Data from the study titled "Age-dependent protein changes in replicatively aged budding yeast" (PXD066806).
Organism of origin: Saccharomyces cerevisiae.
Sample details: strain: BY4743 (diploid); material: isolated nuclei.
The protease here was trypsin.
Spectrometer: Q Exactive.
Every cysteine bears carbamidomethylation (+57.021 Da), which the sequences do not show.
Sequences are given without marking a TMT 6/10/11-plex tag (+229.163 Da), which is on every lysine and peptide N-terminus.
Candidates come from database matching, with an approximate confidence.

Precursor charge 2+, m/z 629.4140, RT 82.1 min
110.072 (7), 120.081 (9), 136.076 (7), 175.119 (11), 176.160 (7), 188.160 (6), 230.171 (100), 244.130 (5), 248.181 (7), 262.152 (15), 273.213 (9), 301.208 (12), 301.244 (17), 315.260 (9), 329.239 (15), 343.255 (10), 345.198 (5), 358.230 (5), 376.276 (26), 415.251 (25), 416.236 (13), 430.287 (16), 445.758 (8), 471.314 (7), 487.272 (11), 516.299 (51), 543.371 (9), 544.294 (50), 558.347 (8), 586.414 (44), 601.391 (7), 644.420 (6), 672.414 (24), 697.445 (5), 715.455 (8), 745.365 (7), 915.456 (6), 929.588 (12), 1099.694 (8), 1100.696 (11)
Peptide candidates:
1. VTIEPIK (0.95)
PTMs: only the fixed ones; Theoretical neutral mass: 1256.8110 Da; Error: +2.0 ppm; Protein match: Small ribosomal subunit protein uS3m (VAR1, P02381); Location: 203-209; Precursor neutral mass: 1256.813 Da
Interpreted peaks: 230.171 is whole tag; 301.244 is a1; 329.239 is b1; 358.230 is y4 2+; 376.276 is y1; 430.287 is b2; 543.371 is b3; 586.414 is y3; 644.420 is a4; 672.414 is b4; 697.445 is y4-H2O; 715.455 is y4; 929.588 is y6